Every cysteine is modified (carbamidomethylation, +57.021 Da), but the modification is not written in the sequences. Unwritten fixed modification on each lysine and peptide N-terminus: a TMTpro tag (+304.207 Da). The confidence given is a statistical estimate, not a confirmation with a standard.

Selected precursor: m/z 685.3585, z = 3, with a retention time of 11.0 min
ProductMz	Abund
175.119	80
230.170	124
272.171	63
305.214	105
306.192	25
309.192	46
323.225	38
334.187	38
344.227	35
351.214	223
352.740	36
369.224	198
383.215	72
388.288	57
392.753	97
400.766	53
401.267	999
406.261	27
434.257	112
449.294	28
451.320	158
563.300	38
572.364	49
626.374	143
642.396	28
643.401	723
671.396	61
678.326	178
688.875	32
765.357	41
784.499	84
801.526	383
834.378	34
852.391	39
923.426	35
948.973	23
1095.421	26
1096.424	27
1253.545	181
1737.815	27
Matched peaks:
305.214: intact tag
344.227: y3-NH3 2+
351.214: int(PPR)
352.740: y3 2+
392.753: y4-NH3 2+
401.267: y4 2+
406.261: a1
434.257: b1
451.320: y1
563.300: b2
678.326: b3
688.875: y11 2+
765.357: b4
784.499: y4-NH3
801.526: y4
834.378: b5-H2O
852.391: b5
923.426: b6
1253.545: b10
Proposed peptide: EEDSSAGTGDPPRK, probability 99%
PTMs: only the fixed ones | Precursor mass error: -1.8 ppm | Share of listed intensity explained: 59% | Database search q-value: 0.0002 | Order not shown by the fragments: G7-D10, P12-R13

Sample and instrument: The sample originates from Rattus norvegicus. Sample details: material: whole brain. The proteins underwent trypsin digestion. Which instrument and fragmentation? Orbitrap Fusion and HCD.